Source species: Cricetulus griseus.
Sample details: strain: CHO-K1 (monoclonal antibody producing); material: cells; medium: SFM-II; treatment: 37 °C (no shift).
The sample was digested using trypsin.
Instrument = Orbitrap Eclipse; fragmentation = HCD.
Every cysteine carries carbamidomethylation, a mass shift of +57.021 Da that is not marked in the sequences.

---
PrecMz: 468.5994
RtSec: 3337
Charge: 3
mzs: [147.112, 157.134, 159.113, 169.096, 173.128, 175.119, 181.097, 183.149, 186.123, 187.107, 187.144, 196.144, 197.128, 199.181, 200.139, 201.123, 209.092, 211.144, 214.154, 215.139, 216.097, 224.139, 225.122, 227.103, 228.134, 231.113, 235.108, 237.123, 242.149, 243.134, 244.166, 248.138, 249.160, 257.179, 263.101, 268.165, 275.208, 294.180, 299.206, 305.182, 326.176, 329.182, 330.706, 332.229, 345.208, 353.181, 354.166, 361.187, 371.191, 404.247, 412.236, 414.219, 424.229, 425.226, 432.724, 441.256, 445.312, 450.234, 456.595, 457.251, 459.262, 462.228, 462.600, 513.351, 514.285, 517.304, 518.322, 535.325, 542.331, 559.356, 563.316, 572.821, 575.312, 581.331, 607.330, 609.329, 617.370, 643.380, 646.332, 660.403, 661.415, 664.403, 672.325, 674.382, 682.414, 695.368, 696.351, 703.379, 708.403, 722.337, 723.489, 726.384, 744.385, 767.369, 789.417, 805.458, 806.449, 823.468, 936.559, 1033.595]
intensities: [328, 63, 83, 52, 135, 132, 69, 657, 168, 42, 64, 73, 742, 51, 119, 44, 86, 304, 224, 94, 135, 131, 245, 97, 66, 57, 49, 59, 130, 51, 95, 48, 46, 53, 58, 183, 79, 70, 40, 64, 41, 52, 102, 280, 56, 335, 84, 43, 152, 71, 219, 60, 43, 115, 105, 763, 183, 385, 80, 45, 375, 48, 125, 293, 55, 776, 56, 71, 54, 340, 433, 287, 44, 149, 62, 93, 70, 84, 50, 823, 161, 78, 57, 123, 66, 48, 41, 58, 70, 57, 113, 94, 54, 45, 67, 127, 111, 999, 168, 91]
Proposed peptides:
1) QLEPIYTNLGKK 0.99
Mods: none; Formula: C64H106N16O19; Monoisotopic mass: 1402.7820 Da; Precursor mass error: -4.0 ppm; Intensity explained: 62%; Bonds covered: 10 of 11; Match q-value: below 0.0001; Observed mass: 1402.776 Da; Order not shown by the fragments: Q1-L2
Identified fragments: 147.11 y1, 183.15 PI-CO internal, 186.12 GK internal, 200.14 NL-CO internal, 209.09 EP-H2O internal, 211.14 PI internal, 214.15 a2, 215.14 LE-CO internal, 216.10 TN internal, 224.14 b2-H2O, 225.12 b2-NH3, 227.10 EP internal, 228.13 NL internal, 242.15 b2, 243.13 LE internal, 275.21 y2, 299.21 LGK internal, 329.18 TNL internal, 330.71 y6++, 332.23 y3, 345.21 y9+++, 353.18 b3-H2O, 354.17 b3-NH3, 371.19 b3, 412.24 y7++, 445.31 y4, 450.23 b4-H2O, 462.60 p-H2O+++, 517.30 y9++, 542.33 y5-NH3, 559.36 y5, 563.32 b5-H2O, 572.82 y10-H2O++, 581.33 b5, 643.38 y6-NH3, 660.40 y6, 726.38 b6-H2O, 744.39 b6, 805.46 y7-H2O, 806.45 y7-NH3, 823.47 y7, 936.56 y8, 1033.60 y9